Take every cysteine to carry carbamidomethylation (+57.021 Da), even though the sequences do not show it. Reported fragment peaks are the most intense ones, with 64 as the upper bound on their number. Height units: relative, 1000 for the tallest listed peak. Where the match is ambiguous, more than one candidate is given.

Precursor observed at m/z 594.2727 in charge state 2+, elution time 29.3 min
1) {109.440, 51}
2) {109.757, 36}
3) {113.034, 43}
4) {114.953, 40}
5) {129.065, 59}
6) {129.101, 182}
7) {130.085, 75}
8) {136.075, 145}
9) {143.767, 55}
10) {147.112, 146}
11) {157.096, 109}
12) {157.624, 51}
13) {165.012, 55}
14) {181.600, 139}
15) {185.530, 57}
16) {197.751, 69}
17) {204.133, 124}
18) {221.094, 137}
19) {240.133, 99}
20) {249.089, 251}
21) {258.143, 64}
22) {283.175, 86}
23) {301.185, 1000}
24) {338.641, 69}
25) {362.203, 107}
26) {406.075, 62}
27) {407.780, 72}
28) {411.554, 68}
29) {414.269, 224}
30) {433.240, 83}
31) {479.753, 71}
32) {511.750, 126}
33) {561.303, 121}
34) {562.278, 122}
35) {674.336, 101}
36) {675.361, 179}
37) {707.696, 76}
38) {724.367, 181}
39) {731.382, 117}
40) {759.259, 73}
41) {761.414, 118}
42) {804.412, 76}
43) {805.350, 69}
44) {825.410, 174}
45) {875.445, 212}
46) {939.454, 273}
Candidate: M[+15.9949]TNTYM[+15.9949]LPGK (secure)
PTMs: oxidation on M1 and oxidation on M6
Observed mass: 1186.531 Da
Peak assignments: y1-H2O (129.101) | y1-NH3 (130.085) | Imm-Y (136.075) | y1 (147.112) | y2 (204.133) | a2 (221.094) | b2 (249.089) | y3-H2O (283.175) | y3 (301.185) | y4 (414.269) | y9-H2O²⁺ (511.750) | y5 (561.303) | y6 (724.367) | y7-CH4SO (761.414) | y7 (825.410) | y8 (939.454)

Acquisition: Protein cleavage by trypsin. Spectra from Orbitrap Fusion Lumos, fragmentation method HCD.